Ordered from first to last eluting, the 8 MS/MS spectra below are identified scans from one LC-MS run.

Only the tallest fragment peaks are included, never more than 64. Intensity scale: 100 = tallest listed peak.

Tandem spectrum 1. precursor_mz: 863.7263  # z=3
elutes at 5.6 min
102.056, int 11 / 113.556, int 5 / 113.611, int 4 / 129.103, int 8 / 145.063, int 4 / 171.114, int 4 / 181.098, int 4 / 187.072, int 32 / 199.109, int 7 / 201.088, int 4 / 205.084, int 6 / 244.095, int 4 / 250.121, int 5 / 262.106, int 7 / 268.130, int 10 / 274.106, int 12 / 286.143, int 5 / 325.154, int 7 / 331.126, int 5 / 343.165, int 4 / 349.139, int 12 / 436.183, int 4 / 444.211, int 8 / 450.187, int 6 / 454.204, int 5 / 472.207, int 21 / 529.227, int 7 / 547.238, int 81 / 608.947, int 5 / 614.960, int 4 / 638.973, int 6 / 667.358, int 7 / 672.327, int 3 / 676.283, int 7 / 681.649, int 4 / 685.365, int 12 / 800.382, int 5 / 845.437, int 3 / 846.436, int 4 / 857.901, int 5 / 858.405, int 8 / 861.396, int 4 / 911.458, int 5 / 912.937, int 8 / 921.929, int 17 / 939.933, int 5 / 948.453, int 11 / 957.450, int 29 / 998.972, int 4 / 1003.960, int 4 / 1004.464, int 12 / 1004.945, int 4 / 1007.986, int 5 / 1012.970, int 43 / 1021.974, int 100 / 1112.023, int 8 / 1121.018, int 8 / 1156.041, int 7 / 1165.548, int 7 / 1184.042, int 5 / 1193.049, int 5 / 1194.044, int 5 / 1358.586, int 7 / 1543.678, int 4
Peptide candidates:
1. EGKGKNAPESGKAETDDGAAEPTSGEG [highly likely, 90%]
PTMs: none | Monoisotopic mass: 2588.1474 Da | Taxon: Acididesulfobacillus acetoxydans | Precursor neutral mass: 2588.157 Da
What each peak is: 205.08 y2 +EG, 262.11 y3 +G, 349.14 y4 +S, 450.19 y5 +T, 547.24 y6 +P, 676.28 y7 +E, 187.07 b2 +EG, 685.37 b7, 911.46 b9 +PE, 800.38 b16²⁺, 857.90 b17²⁺ +D, 921.93 b19²⁺ +GA, 957.45 b20²⁺ +A, 1021.97 b21²⁺ +E, 1121.02 b23²⁺ +PT, 1193.05 b25²⁺ +SG, 244.10 y3-H2O, 331.13 y4-H2O, 529.23 y6-H2O, 667.36 b7-H2O, 912.94 b19-H2O²⁺, 948.45 b20-H2O²⁺, 1012.97 b21-H2O²⁺, 1112.02 b23-H2O²⁺, 1156.04 b24-NH3²⁺, 1184.04 b25-H2O²⁺, 102.06 a1, 145.06 int. SG, 171.11 int. PT-CO, 181.10 int. PT-H2O, 199.11 int. PT, 201.09 int. AE, 268.13 int. PTS-H2O, 274.11 int. ESG, 286.14 int. PTS, 343.17 int. PTSG, 472.21 int. PTSGE, 858.41 b17²⁺ isotope

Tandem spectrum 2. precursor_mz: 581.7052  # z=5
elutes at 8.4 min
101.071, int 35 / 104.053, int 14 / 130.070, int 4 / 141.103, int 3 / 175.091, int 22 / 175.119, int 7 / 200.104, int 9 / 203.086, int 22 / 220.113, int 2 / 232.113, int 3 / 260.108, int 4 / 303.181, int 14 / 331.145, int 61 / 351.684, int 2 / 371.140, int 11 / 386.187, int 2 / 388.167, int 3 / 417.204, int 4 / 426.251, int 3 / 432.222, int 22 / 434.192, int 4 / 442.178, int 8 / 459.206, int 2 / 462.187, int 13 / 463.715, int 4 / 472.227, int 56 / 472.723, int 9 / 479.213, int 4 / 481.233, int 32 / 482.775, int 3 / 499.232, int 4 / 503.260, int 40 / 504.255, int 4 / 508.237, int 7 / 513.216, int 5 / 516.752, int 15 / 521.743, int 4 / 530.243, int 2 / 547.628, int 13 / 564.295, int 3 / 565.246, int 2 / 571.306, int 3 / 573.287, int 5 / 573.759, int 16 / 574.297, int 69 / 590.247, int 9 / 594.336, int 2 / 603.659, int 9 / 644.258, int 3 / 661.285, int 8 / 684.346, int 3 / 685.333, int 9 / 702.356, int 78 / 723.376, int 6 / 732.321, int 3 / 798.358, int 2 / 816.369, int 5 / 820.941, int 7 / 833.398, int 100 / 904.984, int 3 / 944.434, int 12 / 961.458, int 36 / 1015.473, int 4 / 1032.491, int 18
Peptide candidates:
1. RAPTPAESQSAPAPAAAQHTPAPAARPER [highly likely, 90%]
PTMs: none | Monoisotopic mass: 2903.4750 Da | Taxon: Acididesulfobacillus acetoxydans | Precursor neutral mass: 2903.490 Da
What each peak is: 175.12 y1 +R, 482.78 y9²⁺, 820.94 y16²⁺, 547.63 y16³⁺, 571.31 y17³⁺ +A, 904.98 y18²⁺ +P, 603.66 y18³⁺, 426.25 b4, 594.34 b6 +PA, 723.38 b7 +E, 504.26 b10-H2O²⁺, 101.07 Imm-Q
Probable co-eluting peptide: MAQMQAAEQR, 2+, precursor 582.27. Ions: 203.09 b2, 303.18 y2, 331.15 b3, 432.22 y3, 462.19 b4, 503.26 y4, 574.30 y5, 590.25 b5, 661.29 b6, 702.36 y6, 732.32 b7, 833.40 y7, 961.46 y8, 1032.49 y9

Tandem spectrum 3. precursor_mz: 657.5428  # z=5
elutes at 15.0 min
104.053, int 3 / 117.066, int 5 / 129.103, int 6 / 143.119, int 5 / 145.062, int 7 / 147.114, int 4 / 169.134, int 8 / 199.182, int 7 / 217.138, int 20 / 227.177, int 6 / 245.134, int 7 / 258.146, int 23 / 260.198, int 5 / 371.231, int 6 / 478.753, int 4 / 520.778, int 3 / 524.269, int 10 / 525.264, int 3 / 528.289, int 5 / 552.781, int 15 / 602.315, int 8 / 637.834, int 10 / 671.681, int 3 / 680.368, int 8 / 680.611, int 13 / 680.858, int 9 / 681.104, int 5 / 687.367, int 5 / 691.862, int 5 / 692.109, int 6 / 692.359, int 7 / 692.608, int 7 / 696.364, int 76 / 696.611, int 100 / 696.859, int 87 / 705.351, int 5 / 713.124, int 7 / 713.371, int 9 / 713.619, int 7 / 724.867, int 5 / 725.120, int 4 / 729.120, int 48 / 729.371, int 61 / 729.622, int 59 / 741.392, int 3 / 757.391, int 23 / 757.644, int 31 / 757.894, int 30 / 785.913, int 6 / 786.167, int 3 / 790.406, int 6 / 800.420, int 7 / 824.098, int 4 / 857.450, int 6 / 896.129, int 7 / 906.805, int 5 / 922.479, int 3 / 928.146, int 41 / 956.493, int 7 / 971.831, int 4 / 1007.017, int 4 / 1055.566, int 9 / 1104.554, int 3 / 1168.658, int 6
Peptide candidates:
1. SGIIMPDTAKEKPQEGEVVAVGPGKM(ox)EKGER [highly likely, 90%]
PTMs: oxidation on M26 | Monoisotopic mass: 3282.6588 Da | Taxon: Acididesulfobacillus acetoxydans | Precursor neutral mass: 3282.678 Da
What each peak is: 524.27 y9²⁺, 1104.55 y10 +G, 552.78 y10²⁺, 602.32 y11²⁺ +V, 637.83 y12²⁺ +A, 687.37 y13²⁺ +V, 1007.02 y19²⁺, 671.68 y19³⁺, 757.39 y21³⁺ +EK, 857.45 y24³⁺ +TAK, 928.15 y26³⁺ +PD, 971.83 y27³⁺ +M, 145.06 b2 +SG, 258.15 b3 +I, 371.23 b4 +I, 520.78 y10-CH4SO²⁺, 117.07 a2, 104.05 Imm-M

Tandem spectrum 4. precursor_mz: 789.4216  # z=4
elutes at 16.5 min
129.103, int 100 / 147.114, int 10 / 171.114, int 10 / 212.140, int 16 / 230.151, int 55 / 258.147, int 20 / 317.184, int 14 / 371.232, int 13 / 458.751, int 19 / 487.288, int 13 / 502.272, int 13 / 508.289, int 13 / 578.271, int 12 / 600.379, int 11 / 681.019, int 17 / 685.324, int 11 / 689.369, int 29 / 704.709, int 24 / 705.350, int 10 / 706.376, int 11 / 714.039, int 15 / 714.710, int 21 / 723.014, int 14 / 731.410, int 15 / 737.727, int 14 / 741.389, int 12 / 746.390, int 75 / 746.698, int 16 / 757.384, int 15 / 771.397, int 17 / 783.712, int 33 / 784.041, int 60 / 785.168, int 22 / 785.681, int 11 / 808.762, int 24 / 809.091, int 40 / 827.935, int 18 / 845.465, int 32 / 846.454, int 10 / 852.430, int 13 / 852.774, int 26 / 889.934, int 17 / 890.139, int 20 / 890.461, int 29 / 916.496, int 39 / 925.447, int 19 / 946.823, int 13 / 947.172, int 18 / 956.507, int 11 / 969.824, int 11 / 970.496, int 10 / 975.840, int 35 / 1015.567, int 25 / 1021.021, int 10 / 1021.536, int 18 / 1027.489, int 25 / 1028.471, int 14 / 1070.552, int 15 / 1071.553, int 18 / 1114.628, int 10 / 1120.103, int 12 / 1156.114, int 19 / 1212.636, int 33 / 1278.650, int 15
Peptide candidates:
1. TKSGIIMPDTAKEKPQEGEVVAVGPGKMEK [highly likely, 90%]
PTMs: none | Monoisotopic mass: 3153.6414 Da | Taxon: Acididesulfobacillus acetoxydans | Precursor neutral mass: 3153.657 Da
What each peak is: 147.11 y1 +K, 689.37 y6, 746.39 y7 +G, 845.47 y8 +V, 916.50 y9 +A, 458.75 y9²⁺, 1015.57 y10 +V, 508.29 y10²⁺, 1114.63 y11 +V, 827.94 y16²⁺, 1212.64 y23²⁺, 808.76 y23³⁺, 852.43 y24³⁺ +M, 890.14 y25³⁺ +I, 946.82 y27³⁺ +GI, 975.84 y28³⁺ +S, 230.15 b2 +TK, 317.18 b3 +S, 487.29 b5 +GI, 600.38 b6 +I, 731.41 b7 +M, 956.51 b18²⁺, 1021.02 b19²⁺ +E, 681.02 b19³⁺, 1070.55 b20²⁺ +V, 714.04 b20³⁺, 1120.10 b21²⁺ +V, 129.10 y1-H2O, 258.15 y2-H2O, 706.38 y14-H2O²⁺, 212.14 b2-H2O, 785.17 prec-NH3⁴⁺, 171.11 int. GI, 371.23 int. SGII, 809.09 y23³⁺ isotope

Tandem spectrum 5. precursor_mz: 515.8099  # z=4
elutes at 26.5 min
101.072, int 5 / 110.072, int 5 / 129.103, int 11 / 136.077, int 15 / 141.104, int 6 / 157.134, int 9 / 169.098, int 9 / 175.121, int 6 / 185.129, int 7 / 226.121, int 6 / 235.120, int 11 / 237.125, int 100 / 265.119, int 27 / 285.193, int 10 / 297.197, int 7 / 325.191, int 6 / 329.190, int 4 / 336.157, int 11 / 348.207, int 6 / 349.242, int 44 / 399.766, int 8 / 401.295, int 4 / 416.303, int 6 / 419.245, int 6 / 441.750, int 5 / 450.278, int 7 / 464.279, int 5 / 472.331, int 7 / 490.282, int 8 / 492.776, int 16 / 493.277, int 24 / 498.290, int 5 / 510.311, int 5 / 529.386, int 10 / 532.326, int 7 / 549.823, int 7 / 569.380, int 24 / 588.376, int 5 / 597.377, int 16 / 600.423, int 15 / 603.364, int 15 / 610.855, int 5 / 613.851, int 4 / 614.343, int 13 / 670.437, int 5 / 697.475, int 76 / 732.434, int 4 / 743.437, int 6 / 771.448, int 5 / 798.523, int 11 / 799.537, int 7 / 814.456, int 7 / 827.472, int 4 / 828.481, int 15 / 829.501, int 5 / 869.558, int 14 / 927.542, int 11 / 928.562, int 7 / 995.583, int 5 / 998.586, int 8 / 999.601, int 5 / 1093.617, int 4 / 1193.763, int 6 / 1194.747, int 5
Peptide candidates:
1. TYAIAPHIPAGVATPAILRK [highly likely, 90%]
PTMs: none | Monoisotopic mass: 2059.1942 Da | Taxon: Acididesulfobacillus acetoxydans | Precursor neutral mass: 2059.210 Da
What each peak is: 416.30 y3 +LRK, 529.39 y4 +I, 600.42 y5 +A, 697.48 y6 +P, 349.24 y6²⁺, 798.52 y7 +T, 399.77 y7²⁺, 869.56 y8 +A, 597.38 y12²⁺, 265.12 b2 +TY, 336.16 b3 +A, 129.10 y1-H2O, 588.38 y12-H2O²⁺, 237.13 a2, 141.10 int. AP-CO, 157.13 int. AI-CO, 169.10 int. AP, 185.13 int. AI, 226.12 int. PAG, 235.12 int. PH, 325.19 int. PAGV, 348.21 int. PHI, 419.25 int. IAPH, 110.07 Imm-H, 136.08 Imm-Y

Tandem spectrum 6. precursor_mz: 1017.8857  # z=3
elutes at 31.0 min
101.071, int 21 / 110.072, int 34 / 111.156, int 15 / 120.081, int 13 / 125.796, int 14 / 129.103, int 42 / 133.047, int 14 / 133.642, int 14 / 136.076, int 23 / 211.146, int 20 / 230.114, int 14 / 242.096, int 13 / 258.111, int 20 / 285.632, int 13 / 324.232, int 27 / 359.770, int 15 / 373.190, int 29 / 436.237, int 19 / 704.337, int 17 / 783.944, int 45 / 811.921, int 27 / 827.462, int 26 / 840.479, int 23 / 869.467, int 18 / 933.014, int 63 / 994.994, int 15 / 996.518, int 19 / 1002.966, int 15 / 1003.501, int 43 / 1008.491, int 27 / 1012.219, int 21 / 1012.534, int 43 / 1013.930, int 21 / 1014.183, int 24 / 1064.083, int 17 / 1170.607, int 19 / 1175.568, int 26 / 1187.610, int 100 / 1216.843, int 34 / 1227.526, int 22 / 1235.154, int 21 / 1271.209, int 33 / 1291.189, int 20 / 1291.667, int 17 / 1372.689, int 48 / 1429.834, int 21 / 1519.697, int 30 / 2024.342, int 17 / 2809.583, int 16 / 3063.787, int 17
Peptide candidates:
1. KLQTLQDVGLGYIHLGQPATTLSGGEAQR [highly likely, 90%]
PTMs: none | Monoisotopic mass: 3050.6149 Da | Taxon: Acididesulfobacillus acetoxydans | Precursor neutral mass: 3050.635 Da
What each peak is: 704.34 y7, 1187.61 y12, 1372.69 y14 +GQ, 811.92 y16²⁺ +HL, 1170.61 y23²⁺, 1291.19 y25²⁺ +LQ, 827.46 b7, 1429.83 b13, 783.94 b14²⁺ +H, 840.48 b15²⁺ +L, 933.01 b17²⁺ +GQ, 1012.22 prec-NH3³⁺, 258.11 int. GEA, 101.07 Imm-Q, 110.07 Imm-H, 136.08 Imm-Y

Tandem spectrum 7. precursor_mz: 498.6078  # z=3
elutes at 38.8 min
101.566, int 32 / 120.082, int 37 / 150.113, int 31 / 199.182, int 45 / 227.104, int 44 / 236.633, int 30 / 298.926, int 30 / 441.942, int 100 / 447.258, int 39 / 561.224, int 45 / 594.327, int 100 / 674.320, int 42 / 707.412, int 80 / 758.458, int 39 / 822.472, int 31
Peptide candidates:
1. AGGPDYLLLFTQAK [highly likely, 90%]
PTMs: none | Monoisotopic mass: 1492.7926 Da | Taxon: Acididesulfobacillus acetoxydans | Precursor neutral mass: 1492.802 Da
What each peak is: 447.26 y4, 594.33 y5 +F, 707.41 y6 +L, 674.32 b7, 120.08 Imm-F

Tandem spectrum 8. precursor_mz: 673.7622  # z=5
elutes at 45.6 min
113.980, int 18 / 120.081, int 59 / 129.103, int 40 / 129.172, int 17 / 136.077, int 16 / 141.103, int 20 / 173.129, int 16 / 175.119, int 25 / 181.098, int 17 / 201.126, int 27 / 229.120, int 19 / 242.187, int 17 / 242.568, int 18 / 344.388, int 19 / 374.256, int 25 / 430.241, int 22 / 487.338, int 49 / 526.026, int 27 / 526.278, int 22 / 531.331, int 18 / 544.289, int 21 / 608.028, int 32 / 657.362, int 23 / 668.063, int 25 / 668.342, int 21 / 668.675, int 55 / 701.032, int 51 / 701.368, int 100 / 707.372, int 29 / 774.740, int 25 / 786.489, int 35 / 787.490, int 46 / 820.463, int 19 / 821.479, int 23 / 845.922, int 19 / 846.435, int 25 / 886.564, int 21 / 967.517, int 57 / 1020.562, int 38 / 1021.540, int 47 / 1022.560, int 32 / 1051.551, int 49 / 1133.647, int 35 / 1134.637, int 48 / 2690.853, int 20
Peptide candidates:
1. DLLEHVIFPTVPAELLDEHTKYFINPTGR [highly likely, 90%]
PTMs: none | Monoisotopic mass: 3363.7503 Da | Taxon: Acididesulfobacillus acetoxydans | Precursor neutral mass: 3363.775 Da
What each peak is: 175.12 y1 +R, 430.24 y4 +PTG, 544.29 y5 +N, 657.36 y6 +I, 845.92 y14²⁺, 668.68 y17³⁺ +AEL, 701.03 y18³⁺ +P, 229.12 b2 +DL, 707.37 b6, 820.46 b7 +I, 967.52 b8 +F, 526.28 y5-H2O, 201.13 a2, 120.08 Imm-F, 136.08 Imm-Y, 701.37 y18³⁺ isotope

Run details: The sample material stems from Acididesulfobacillus acetoxydans. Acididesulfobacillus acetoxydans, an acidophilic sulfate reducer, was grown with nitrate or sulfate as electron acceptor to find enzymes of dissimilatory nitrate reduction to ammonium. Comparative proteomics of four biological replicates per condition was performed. Sample conditions: strain: DSM 29876; material: cells; medium: anoxic basal medium with glycerol and yeast extract; time: mid-exponential phase; treatment: nitrate as electron acceptor (20 mM nitrate). Digestion was done with trypsin. The peptide ions were fragmented by HCD; the mass spectrometer was Orbitrap Exploris 480.